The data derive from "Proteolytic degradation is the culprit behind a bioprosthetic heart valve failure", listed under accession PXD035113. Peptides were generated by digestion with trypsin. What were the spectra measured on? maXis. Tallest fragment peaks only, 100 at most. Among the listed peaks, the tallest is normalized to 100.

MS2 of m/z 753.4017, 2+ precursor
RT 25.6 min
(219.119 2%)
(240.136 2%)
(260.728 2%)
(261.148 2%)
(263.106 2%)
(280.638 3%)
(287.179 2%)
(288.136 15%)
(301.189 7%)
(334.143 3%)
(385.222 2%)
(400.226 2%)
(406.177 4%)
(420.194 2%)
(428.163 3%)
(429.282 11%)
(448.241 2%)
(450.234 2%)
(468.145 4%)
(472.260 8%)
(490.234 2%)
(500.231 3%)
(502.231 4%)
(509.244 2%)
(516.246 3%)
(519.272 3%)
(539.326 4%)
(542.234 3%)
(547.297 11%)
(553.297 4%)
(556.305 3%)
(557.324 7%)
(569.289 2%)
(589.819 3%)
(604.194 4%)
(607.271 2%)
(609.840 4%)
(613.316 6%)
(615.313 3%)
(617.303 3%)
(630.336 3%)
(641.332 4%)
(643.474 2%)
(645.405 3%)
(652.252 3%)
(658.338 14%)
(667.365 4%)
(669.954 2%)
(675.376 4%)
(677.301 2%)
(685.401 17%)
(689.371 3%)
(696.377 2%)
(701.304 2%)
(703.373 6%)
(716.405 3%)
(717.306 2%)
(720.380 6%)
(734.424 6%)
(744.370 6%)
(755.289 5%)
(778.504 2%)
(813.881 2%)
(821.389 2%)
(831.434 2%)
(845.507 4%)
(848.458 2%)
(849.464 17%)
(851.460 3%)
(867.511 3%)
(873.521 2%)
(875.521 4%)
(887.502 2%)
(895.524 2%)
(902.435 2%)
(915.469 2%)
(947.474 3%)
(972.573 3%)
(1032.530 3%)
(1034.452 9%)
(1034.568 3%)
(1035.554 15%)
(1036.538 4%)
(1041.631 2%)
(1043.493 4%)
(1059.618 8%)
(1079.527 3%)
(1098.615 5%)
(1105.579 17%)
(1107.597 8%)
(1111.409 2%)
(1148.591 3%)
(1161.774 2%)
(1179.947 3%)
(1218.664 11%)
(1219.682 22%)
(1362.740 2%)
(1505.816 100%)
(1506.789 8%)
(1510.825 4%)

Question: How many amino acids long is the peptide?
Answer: It contains 12 residues.

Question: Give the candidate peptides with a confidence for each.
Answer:
1) TWLAWYQQKPGK (99%)

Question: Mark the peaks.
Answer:
- b2, 288.136
- y3, 301.189
- internal QQK, 385.222
- y4, 429.282
- b4, 472.260
- y9^2, 553.297
- y10^2, 609.840
- b5, 658.338
- y6, 685.401
- b6, 821.389
- y7-NH3, 831.434
- y7, 848.458
- y9, 1105.579
- y10, 1218.664